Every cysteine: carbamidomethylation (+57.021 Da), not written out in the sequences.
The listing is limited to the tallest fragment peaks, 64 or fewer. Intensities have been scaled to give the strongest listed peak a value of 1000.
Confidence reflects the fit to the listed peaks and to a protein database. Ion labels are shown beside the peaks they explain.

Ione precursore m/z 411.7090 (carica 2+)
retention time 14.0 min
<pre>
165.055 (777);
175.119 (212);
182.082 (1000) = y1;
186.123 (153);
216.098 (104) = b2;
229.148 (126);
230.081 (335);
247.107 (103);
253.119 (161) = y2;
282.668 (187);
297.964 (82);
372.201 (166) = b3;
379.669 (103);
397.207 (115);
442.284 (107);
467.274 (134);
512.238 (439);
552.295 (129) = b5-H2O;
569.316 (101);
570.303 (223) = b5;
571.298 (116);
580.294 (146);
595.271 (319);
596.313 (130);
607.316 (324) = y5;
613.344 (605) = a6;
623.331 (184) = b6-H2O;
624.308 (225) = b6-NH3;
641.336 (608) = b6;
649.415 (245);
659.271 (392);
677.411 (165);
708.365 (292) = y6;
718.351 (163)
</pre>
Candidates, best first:
1. NTRPTAY: 98%
Elemental formula: C35H55N11O12
Share of listed intensity explained: 46%
Cleavages seen: 5 of 6
Organism: Aquifex aeolicus
Peptide ends: one end was not made by the enzyme
Stretches of unproven order: P4-T5

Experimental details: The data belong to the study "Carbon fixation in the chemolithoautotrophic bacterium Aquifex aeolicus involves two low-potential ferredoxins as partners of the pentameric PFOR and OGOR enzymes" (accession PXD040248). Species of origin: Aquifex aeolicus. Conditions of this sample: strain: VF5; material: cells; medium: SME mineral medium with thiosulfate under H2/CO2; time: late exponential phase; extract: total protein extract (5% SDS), S-Trap digestion. The peptides come from proteins digested with trypsin. The measurements used Q Exactive as the mass spectrometer and HCD for fragmentation.